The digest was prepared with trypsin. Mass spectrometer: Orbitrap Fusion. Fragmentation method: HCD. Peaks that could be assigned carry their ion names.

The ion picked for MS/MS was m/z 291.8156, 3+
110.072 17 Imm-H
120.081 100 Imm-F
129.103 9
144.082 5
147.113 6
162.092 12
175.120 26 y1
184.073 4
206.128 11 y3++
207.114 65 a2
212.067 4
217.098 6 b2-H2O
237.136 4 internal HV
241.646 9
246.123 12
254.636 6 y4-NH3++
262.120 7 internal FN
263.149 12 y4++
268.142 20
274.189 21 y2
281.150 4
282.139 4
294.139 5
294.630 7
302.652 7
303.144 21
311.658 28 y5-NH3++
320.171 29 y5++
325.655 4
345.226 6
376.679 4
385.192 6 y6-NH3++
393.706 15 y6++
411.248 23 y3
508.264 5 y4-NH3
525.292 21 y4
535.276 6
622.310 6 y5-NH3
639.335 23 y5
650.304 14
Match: SFNNHVR
Probability: 0.99
Alternative assignments: nothing close
Monoisotopic mass: 872.4253 Da; Error: -0.4 ppm; Matched intensity: 72%; Bonds covered: 6 of 6; Order not shown by the fragments: none